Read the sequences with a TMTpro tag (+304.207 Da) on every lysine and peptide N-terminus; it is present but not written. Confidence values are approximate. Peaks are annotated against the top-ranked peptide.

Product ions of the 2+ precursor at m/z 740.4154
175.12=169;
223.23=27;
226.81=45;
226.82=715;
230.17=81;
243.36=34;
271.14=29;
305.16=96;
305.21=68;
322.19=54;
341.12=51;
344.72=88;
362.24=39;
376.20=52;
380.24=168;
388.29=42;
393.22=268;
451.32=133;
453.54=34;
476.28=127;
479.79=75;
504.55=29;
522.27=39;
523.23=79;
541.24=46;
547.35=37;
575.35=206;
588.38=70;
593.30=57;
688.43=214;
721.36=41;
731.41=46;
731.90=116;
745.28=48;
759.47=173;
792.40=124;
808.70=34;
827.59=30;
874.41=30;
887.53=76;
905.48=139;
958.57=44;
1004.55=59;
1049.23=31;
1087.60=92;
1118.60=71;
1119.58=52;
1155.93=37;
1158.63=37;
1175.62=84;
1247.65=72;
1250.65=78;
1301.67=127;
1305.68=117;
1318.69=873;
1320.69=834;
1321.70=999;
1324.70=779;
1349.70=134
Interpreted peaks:
y_1	175.12
y_2	322.19
y_3	393.22
y_4	522.27
y_5	593.30
y_6	721.36
y_7	792.40
y_8	905.48
y_9	1004.55
y_10	1118.60
b_1	362.24
b_2	476.28
b_3	575.35
b_4	688.43
b_5	759.47
b_6	887.53
b_7	958.57
b_8	1087.60
b_9	1158.63
y_2-NH3	305.16
y_3-NH3	376.20
a_3	547.35
precursor-H2O++	731.41
precursor-NH3++	731.90
int(AQA)	271.14
tag ion	305.21
Peptide call: GNVLAQAEAFR - very strong, 99%
Modifications: only the fixed ones
Elemental formula: C59[13C]7H107N17[15N]2O19
Matched intensity: 29%
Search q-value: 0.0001
Observed mass: 1478.816 Da

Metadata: The digest was prepared with trypsin. Instrument used: Orbitrap Fusion Lumos.